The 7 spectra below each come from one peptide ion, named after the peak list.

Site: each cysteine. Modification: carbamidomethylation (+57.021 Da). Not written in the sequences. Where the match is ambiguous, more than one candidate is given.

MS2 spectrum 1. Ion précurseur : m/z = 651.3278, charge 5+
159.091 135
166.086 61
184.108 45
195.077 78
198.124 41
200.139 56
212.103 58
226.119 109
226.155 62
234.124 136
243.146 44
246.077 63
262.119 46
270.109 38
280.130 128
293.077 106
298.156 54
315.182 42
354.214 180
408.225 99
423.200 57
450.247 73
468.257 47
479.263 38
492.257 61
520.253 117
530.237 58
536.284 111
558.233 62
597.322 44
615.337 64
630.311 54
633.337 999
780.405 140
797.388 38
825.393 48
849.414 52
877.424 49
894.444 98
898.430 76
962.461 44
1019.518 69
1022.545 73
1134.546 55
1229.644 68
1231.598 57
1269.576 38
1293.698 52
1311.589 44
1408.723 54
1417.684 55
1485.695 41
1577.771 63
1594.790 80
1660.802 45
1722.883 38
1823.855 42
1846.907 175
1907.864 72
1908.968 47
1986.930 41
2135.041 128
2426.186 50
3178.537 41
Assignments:
- 166.086: y1 +F
- 280.130: y2 +N
- 408.225: y3 +K
- 479.263: y4 +A
- 536.284: y5 +G
- 633.337: y6 +P
- 780.405: y7 +F
- 894.444: y8 +N
- 1022.545: y9 +K
- 1293.698: y12 +GTI
- 212.103: b2 +NP
- 262.119: y2-18
- 877.424: y8-17
- 2135.041: y19-17
- 195.077: b2-17
- 184.108: a2
- 200.139: int. AK
- 226.119: int. PGA
- 226.155: int. PK
- 243.146: int. KN
- 270.109: int. PDG
- 315.182: int. WK
- 354.214: int. PGAK
- 423.200: int. DGIH
- 468.257: int. PGAKN
- 492.257: int. HPKE
- 520.253: int. PDGIH
- 597.322: int. PKELE
- 159.091: imm W
Candidate: NPDGIHPKELEDWKDANGTIKNFPGAKNF
ID confidence: 0.90
PTMs: none
Calculated monoisotopic mass: 3251.6000 Da
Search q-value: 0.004

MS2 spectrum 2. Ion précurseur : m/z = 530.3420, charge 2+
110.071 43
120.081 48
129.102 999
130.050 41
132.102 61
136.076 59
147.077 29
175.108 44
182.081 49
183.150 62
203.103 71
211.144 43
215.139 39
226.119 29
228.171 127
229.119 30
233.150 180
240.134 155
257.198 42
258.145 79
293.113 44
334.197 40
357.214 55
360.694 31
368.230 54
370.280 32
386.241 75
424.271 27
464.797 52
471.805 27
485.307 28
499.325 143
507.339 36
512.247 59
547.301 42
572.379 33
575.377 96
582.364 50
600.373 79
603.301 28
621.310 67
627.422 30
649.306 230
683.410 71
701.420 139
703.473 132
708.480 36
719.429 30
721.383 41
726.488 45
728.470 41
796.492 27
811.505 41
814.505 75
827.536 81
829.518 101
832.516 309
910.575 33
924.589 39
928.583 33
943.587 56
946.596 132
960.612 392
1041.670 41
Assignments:
- 132.102: y1 +L
- 233.150: y2 +T
- 334.197: y3 +T
- 575.377: y5 +KI
- 703.473: y6 +K
- 832.516: y7 +E
- 960.612: y8 +K
- 228.171: b2 +VK
- 357.214: b3 +E
- 485.307: b4 +K
- 726.488: b6 +KI
- 827.536: b7 +T
- 928.583: b8 +T
- 464.797: b8^2
- 215.139: y2-18
- 814.505: y7-18
- 943.587: y8-17
- 471.805: y8-18^2
- 211.144: b2-17
- 708.480: b6-18
- 910.575: b8-18
- 368.230: int. KEK-18
- 370.280: int. KKI
- 386.241: int. KEK
- 499.325: int. EKKI
Candidate: VKEKKITTL
ID confidence: 0.99
PTMs: none
Calculated monoisotopic mass: 1058.6699 Da
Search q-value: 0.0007

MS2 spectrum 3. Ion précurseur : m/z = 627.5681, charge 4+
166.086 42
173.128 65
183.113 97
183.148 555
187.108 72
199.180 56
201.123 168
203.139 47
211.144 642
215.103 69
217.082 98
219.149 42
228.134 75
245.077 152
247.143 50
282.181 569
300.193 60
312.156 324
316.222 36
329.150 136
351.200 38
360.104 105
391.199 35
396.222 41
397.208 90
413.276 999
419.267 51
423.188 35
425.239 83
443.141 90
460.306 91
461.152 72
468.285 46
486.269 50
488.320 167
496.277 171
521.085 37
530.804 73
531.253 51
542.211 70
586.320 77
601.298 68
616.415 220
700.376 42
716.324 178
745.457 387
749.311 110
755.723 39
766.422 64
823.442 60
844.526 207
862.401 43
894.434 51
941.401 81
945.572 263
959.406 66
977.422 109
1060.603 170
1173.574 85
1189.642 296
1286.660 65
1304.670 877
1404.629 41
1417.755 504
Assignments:
- 488.320: y4
- 616.415: y5 +K
- 745.457: y6 +E
- 844.526: y7 +V
- 282.181: y7^3
- 945.572: y8 +T
- 1060.603: y9 +D
- 530.804: y9^2
- 1189.642: y10 +E
- 1304.670: y11 +D
- 1417.755: y12 +I
- 977.422: b9
- 586.320: y10-18^2
- 1286.660: y11-18
- 700.376: y12-18^2
- 486.269: b4-18
- 601.298: b5-18
- 716.324: b6-18
- 423.188: b7-18^2
- 959.406: b9-18
- 201.123: a2
- 217.082: int. DT
- 228.134: int. GGL
- 245.077: int. DE
- 360.104: int. DDE
- 391.199: int. KFD
- 461.152: int. DEDT
Candidate: EVKFDDEGGLIDEDTVEKSRIL
ID confidence: 0.90
PTMs: none
Calculated monoisotopic mass: 2506.2439 Da
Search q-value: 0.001

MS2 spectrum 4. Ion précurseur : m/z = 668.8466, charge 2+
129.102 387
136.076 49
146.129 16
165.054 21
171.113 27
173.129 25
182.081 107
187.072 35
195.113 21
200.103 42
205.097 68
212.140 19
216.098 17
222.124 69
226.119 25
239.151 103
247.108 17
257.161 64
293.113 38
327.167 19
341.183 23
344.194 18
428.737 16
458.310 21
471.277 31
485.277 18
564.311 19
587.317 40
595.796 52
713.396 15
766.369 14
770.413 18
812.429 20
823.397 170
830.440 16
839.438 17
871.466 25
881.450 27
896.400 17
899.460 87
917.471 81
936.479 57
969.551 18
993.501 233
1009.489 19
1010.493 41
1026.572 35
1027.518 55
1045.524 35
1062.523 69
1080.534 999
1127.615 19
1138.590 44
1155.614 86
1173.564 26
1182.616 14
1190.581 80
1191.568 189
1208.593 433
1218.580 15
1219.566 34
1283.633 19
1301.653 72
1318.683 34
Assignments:
- 182.081: y1 +Y
- 766.369: y6
- 823.397: y7 +G
- 936.479: y8 +I
- 993.501: y9 +G
- 1080.534: y10 +S
- 1208.593: y11 +Q
- 257.161: b2 +KQ
- 344.194: b3 +S
- 428.737: b8^2
- 969.551: b9 +L
- 485.277: b9^2
- 1026.572: b10 +G
- 1155.614: b11 +E
- 293.113: y2-18
- 1062.523: y10-18
- 1190.581: y11-18
- 1191.568: y11-17
- 595.796: y11-18^2
- 239.151: b2-18
- 327.167: b3-17
- 839.438: b8-17
- 1138.590: b11-17
- 1127.615: a11
- 171.113: int. GI
- 187.072: int. GE
- 216.098: int. QS
- 136.076: imm Y
Candidate: KQSGIGRELGEY
ID confidence: 0.99
PTMs: none
Calculated monoisotopic mass: 1335.6783 Da
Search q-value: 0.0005

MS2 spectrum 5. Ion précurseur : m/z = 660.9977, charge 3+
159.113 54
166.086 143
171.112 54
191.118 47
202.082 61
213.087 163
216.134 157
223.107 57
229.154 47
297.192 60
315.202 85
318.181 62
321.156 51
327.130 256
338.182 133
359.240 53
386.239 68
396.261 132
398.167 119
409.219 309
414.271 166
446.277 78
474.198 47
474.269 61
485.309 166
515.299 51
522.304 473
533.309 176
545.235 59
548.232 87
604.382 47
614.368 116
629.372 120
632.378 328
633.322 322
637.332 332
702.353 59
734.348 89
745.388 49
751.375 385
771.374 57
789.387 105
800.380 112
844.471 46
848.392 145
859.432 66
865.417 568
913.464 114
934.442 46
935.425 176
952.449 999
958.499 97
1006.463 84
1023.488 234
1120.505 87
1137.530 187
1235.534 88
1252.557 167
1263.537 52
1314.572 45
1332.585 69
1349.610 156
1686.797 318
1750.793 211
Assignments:
- 338.182: y2 +RY
- 409.219: y3 +A
- 522.304: y4 +L
- 637.332: y5 +D
- 751.375: y6 +N
- 865.417: y7 +N
- 952.449: y8 +S
- 1023.488: y9 +A
- 1137.530: y10 +N
- 1252.557: y11 +D
- 1349.610: y12 +P
- 315.202: b3 +VSK
- 414.271: b4 +V
- 485.309: b5 +A
- 632.378: b6 +F
- 958.499: b9 +PDN
- 321.156: y2-17
- 734.348: y6-17
- 848.392: y7-17
- 934.442: y8-18
- 935.425: y8-17
- 1006.463: y9-17
- 1120.505: y10-17
- 1235.534: y11-17
- 1332.585: y12-17
- 297.192: b3-18
- 396.261: b4-18
- 614.368: b6-18
- 159.113: a2
- 604.382: a6
- 171.112: int. VA
- 202.082: int. SN
- 213.087: int. PD
- 216.134: int. SK
- 318.181: int. VAF
- 327.130: int. PDN
- 386.239: int. SKVA
- 398.167: int. PDNA
- 446.277: int. KVAF
- 474.198: int. FPDN
Candidate: VSKVAFPDNASNNDLARY
ID confidence: 0.99
PTMs: none
Calculated monoisotopic mass: 1979.9701 Da
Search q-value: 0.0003

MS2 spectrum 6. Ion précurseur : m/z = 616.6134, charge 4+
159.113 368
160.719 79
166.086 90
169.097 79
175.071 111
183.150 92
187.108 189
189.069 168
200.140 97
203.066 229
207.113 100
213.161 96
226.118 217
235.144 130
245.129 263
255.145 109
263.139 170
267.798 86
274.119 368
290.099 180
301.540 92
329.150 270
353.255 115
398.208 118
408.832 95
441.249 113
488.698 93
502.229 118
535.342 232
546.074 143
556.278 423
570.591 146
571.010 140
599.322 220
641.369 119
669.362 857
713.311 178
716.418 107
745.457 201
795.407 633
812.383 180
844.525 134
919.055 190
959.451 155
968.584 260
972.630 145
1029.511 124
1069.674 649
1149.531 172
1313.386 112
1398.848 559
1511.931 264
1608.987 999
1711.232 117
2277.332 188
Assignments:
- 745.457: y6
- 844.525: y7 +V
- 972.630: y8 +K
- 1069.674: y9 +P
- 535.342: y9^2
- 1398.848: y12 +SNK
- 1511.931: y13 +I
- 1608.987: y14 +P
- 919.055: y16^2 +DL
- 968.584: y17^2 +V
- 2277.332: y20 +PPF
- 187.108: b2 +SV
- 169.097: b2-18
- 159.113: a2
- 441.249: int. VPPF
- 556.278: int. PPFVD
- 669.362: int. PPFVDL
Candidate: SVPPFVDLPISNKPKVEIRSKL
ID confidence: 0.90
PTMs: none
Calculated monoisotopic mass: 2462.4261 Da
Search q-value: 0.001

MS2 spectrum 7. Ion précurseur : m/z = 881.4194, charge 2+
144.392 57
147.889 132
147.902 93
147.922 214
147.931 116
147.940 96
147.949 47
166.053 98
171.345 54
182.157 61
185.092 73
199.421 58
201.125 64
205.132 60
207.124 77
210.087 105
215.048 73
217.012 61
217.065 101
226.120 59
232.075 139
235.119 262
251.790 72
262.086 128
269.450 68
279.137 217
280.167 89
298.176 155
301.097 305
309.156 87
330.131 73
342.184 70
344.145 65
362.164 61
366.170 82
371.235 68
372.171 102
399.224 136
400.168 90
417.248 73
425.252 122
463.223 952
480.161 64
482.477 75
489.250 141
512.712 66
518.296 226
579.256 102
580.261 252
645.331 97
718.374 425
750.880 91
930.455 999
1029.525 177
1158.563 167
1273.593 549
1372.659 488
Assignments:
- 417.248: y3 +REL
- 518.296: y4 +T
- 718.374: y6 +AE
- 930.455: y8 +PD
- 1029.525: y9 +V
- 1158.563: y10 +E
- 1273.593: y11 +D
- 1372.659: y12 +V
- 750.880: y13^2 +K
- 262.086: b2 +M(ox)N
- 489.250: b4 +KV
- 372.171: b3-18
- 425.252: b4-64
- 344.145: int. VDE
Candidate: M(ox)NKVDEVPDAETREL
ID confidence: 0.99
PTMs: oxidation on M1
Calculated monoisotopic mass: 1760.8251 Da
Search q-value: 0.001

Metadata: The material is from Caenorhabditis elegans. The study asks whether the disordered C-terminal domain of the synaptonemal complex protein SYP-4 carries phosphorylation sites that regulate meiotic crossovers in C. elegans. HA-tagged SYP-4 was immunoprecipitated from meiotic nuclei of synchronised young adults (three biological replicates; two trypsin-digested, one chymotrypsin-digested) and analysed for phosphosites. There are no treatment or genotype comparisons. Meiotic nuclei isolated from young adults; anti-HA immunoprecipitation of SYP-4::HA, SDS-PAGE, in-gel trypsin or chymotrypsin digestion; nanoLC C18 (HSS T3) coupled to Orbitrap Fusion Lumos, positive mode, data-dependent MS/MS; Mascot search with phospho (STY). Cleaved with chymotrypsin.